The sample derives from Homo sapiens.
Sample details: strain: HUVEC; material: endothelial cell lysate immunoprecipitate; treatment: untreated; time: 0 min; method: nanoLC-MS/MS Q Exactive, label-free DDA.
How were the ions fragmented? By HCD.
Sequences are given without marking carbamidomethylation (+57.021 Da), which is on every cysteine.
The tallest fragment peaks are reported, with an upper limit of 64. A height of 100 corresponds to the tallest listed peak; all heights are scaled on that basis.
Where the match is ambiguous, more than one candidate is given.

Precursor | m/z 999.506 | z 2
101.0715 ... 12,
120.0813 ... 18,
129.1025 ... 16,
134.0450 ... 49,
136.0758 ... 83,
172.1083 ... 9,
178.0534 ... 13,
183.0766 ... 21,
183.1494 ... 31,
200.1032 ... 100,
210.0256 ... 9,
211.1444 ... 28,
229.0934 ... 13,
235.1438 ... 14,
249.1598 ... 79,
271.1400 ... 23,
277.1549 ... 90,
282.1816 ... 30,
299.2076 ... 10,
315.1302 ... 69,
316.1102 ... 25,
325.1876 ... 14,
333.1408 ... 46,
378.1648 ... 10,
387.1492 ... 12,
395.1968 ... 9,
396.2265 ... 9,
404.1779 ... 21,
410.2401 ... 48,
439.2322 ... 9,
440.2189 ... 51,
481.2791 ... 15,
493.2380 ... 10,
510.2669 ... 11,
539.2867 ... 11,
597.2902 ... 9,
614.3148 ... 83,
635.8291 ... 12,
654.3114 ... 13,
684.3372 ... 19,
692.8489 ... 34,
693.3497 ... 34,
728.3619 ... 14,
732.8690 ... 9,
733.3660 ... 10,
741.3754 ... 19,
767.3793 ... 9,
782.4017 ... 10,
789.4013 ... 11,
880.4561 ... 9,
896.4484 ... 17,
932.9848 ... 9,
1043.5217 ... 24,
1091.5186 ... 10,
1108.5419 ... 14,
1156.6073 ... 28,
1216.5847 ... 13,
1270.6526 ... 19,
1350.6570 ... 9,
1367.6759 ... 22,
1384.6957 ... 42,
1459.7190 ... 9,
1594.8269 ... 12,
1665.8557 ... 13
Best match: YLYVDKNFINNPLAQAD 99%
Mods: none
Chemical formula: C92H136N22O28
Matched intensity: 89%
Bond coverage: 14 of 16
Precursor neutral mass: 1996.997 Da
Stretches of unproven order: Y1-L2, Q15-A16
Peak identities:
y1: 134.0450
y3: 333.1408
y4: 404.1779
y6: 614.3148
y7: 728.3619
y13: 1459.7190
b2: 277.1549
b3: 440.2189
b4: 539.2867
b5: 654.3114
b6: 782.4017
b7: 896.4484
b8: 1043.5217
b9: 1156.6073
b10: 1270.6526
b10(2+): 635.8291
b11: 1384.6957
b11(2+): 692.8489
b12(2+): 741.3754
b13: 1594.8269
b14: 1665.8557
b16(2+): 932.9848
y3-H2O: 315.1302
y3-NH3: 316.1102
y4-NH3: 387.1492
y6-NH3: 597.2902
b11-NH3: 1367.6759
b11-NH3(2+): 684.3372
b12-NH3(2+): 732.8690
b13-NH3(2+): 789.4013
a2: 249.1598
internal-AQ-CO: 172.1083
internal-PL-CO: 183.1494
internal-AQ: 200.1032
internal-PL: 211.1444
internal-NN: 229.0934
internal-AQA: 271.1400
internal-PLA: 282.1816
internal-NPL: 325.1876
internal-YVD: 378.1648
internal-NPLA: 396.2265
internal-PLAQ: 410.2401
internal-INNP: 439.2322
internal-PLAQA: 481.2791
imm(Q): 101.0715
imm(F): 120.0813
imm(Y): 136.0758
b11(2+)+i: 693.3497
b12-NH3(2+)+i: 733.3660